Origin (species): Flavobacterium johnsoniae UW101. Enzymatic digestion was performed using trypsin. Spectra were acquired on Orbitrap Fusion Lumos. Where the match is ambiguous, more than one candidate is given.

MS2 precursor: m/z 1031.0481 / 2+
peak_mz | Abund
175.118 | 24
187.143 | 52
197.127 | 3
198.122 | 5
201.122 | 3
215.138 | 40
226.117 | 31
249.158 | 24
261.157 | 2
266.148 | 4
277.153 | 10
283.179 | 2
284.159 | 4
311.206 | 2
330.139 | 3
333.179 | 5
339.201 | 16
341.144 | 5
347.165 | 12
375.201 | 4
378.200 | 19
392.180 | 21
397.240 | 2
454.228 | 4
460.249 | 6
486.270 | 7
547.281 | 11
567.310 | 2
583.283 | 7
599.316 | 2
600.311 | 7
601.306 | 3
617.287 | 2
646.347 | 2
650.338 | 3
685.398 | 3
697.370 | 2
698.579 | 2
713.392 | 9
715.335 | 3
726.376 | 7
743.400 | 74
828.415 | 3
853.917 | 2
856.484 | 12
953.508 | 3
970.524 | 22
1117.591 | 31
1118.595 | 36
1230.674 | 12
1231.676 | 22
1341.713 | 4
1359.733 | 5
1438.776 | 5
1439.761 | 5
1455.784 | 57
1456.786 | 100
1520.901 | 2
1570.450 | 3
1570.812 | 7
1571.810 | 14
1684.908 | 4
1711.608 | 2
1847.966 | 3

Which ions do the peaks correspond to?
{"175.118": "y(1)", "187.143": "a(2)", "197.127": "b(2)-H2O", "198.122": "internal PQ-CO", "201.122": "internal SI", "215.138": "b(2)", "226.117": "internal PQ", "249.158": "internal IY-CO", "261.157": "internal LF", "266.148": "internal PVS-H2O", "277.153": "internal IY", "284.159": "internal PVS", "330.139": "y(3)-NH3", "339.201": "internal PQL", "341.144": "internal DPQ", "347.165": "y(3)", "375.201": "internal LFN", "378.200": "b(3)", "392.180": "internal YID", "397.240": "internal IPVS", "454.228": "internal IDPQ", "460.249": "y(4)", "486.270": "internal PQLF", "547.281": "y(5)", "600.311": "internal PQLFN", "646.347": "y(6)", "713.392": "internal PQLFNI", "726.376": "y(7)-NH3", "743.400": "y(7)", "856.484": "y(8)", "953.508": "y(9)-NH3", "970.524": "y(9)", "1117.591": "y(10)", "1118.595": "y(10)+i", "1230.674": "y(11)", "1341.713": "y(12)-NH3", "1455.784": "y(13)", "1456.786": "y(13)+i", "1570.812": "y(14)"}

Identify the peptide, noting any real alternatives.
TIYIDPQLFNIPVSIGDR - secure

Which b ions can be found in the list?
b2 and b3.

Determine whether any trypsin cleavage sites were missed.
No missed cleavages.